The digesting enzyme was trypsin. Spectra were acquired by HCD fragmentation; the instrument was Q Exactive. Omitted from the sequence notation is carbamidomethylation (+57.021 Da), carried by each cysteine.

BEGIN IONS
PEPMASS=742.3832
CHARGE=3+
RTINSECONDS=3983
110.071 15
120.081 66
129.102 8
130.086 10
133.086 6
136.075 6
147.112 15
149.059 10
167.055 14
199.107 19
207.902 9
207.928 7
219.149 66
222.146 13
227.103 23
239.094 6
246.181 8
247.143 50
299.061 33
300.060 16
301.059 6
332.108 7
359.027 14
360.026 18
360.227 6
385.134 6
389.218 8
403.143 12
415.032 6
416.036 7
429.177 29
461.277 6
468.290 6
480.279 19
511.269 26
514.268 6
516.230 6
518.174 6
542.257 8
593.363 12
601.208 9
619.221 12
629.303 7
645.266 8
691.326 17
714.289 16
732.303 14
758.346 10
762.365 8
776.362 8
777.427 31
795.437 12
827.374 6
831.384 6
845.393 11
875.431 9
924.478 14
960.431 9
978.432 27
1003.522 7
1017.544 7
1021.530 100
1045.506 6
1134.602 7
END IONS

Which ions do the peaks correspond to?
147.112 (y1), 246.181 (y2), 480.279 (y4), 593.363 (y5), 795.437 (y6), 924.478 (y7), 1021.530 (y8), 511.269 (y8++), 247.143 (b2), 360.227 (b3), 461.277 (b4), 691.326 (b6), 762.365 (b7), 978.432 (b9), 129.102 (y1-H2O), 130.086 (y1-NH3), 777.427 (y6-H2O), 389.218 (y6-H2O++), 1003.522 (y8-H2O), 845.393 (b8-H2O), 960.431 (b9-H2O), 219.149 (a2), 199.107 (int. PE-CO), 227.103 (int. PE), 332.108 (int. TDD), 403.143 (int. TDDA), 429.177 (int. PEW[Oxidation]), 542.257 (int. IPEW[Oxidation]), 776.362 (int. PEW[Oxidation]LSF), 120.081 (Imm-F)

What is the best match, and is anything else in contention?
1) VFITDDATDLIPEW[Oxidation]LSFVK - 90%

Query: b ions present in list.
b2, b3, b4, b6, b7 and b9.

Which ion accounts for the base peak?
m/z 1021.530 is due to y8, that is, the last 8 residues (PEWLSFVK), charge 1+.